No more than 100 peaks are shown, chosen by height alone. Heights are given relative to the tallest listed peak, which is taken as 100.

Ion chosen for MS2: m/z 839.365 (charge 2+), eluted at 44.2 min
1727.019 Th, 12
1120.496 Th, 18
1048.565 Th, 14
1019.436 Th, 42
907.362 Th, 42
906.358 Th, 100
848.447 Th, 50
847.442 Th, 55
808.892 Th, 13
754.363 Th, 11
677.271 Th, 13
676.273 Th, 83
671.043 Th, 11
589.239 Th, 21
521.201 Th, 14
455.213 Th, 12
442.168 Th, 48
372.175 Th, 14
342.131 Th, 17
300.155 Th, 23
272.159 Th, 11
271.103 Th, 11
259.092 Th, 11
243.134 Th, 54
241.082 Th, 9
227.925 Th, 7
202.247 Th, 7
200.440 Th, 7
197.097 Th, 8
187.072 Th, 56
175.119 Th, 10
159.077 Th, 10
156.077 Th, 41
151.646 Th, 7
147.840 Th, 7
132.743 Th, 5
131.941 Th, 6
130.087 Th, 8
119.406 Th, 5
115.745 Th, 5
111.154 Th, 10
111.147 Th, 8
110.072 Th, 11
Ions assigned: 156.08 (y1); 271.10 (y2); 442.17 (y4); 589.24 (y5); 676.27 (y6); 906.36 (y8); 1019.44 (y9); 1120.50 (y10); 187.07 (b2); 300.16 (b3); 754.36 (b7-18); 159.08 (a2); 272.16 (a3); 241.08 (int. EE-18); 243.13 (int. EI); 259.09 (int. EE); 372.18 (int. EIE); 110.07 (immonium H); 677.27 (y6 isotope); 907.36 (y8 isotope)
Matches:
#1 GEIEETITESFGNDH | very strong, 99%
Molecular formula: C70H104N18O30; Theoretical neutral mass: 1676.7166 Da; Backbone bonds with an ion: 10 of 14; Source protein: Dickkopf-related protein 1 (DKK1, O94907); Taxon: Homo sapiens; Precursor neutral mass: 1676.715 Da

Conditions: The origin of the sample is Homo sapiens. These are HCD spectra.